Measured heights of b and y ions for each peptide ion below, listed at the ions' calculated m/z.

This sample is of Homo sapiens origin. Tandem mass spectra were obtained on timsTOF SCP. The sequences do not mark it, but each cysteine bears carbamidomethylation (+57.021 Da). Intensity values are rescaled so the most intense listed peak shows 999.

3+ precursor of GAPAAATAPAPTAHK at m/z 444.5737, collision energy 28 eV
[226.119,508] [b(3)];
[277.158,558] [y(5)^2];
[284.172,497] [y(2)];
[297.156,452] [b(4)];
[355.209,592] [y(3)];
[361.203,848] [y(7)^2];
[368.193,709] [b(5)];
[439.230,631] [b(6)];
[447.246,781] [y(9)^2];
[456.257,435] [y(4)];
[553.309,999] [y(5)];
[593.304,569] [b(14)^2];
[611.315,575] [b(8)];
[624.346,608] [y(6)];
[721.399,530] [y(7)];
[792.436,647] [y(8)];
[893.484,407] [y(9)]

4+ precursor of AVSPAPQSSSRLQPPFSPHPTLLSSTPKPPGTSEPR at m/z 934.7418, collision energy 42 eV
[258.145,590] [b(3)];
[272.172,999] [y(2)];
[355.198,395] [b(4)];
[420.714,825] [y(8)^2];
[426.235,624] [b(5)];
[534.775,950] [b(11)^2];
[646.315,479] [y(6)];
[703.873,611] [b(14)^2];
[840.421,153] [y(8)];
[882.978,590] [y(17)^2];
[1085.556,62] [b(21)^2];
[1214.137,611] [y(23)^2];
[1253.648,62] [y(12)]

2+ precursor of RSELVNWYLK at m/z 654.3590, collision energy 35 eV
[423.260,596] [y(3)];
[486.267,578] [b(4)];
[585.336,440] [b(5)];
[609.340,706] [y(4)];
[699.378,999] [b(6)];
[885.458,238] [b(7)];
[1048.521,82] [b(8)];
[1161.605,614] [b(9)]

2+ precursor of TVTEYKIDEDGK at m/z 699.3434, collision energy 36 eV
[302.171,774] [b(3)];
[319.161,274] [y(3)];
[431.214,999] [b(4)];
[448.204,886] [y(4)];
[563.231,717] [y(5)];
[594.277,604] [b(5)];
[676.315,870] [y(6)];
[722.372,419] [b(6)];
[804.410,644] [y(7)];
[835.456,637] [b(7)];
[950.483,580] [b(8)];
[967.473,548] [y(8)];
[1079.526,612] [b(9)];
[1096.516,443] [y(9)];
[1194.552,491] [b(10)];
[1197.563,322] [y(10)]

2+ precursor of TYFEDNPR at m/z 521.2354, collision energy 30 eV
[265.118,912] [b(2)];
[386.215,662] [y(3)];
[501.242,803] [y(4)];
[630.284,999] [y(5)];
[656.256,836] [b(5)];
[777.353,706] [y(6)]

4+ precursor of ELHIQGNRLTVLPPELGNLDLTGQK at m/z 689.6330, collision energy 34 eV
[332.193,390] [y(3)];
[433.241,369] [y(4)];
[529.796,659] [y(10)^2];
[546.325,418] [y(5)];
[581.820,737] [b(10)^2];
[621.336,602] [b(5)];
[631.354,439] [b(11)^2];
[661.352,652] [y(6)];
[687.896,999] [b(12)^2];
[774.436,680] [y(7)];
[849.470,496] [b(15)^2];
[906.012,432] [b(16)^2];
[945.500,595] [y(9)];
[1058.584,390] [y(10)];
[1261.701,71] [b(11)];
[1374.785,142] [b(12)]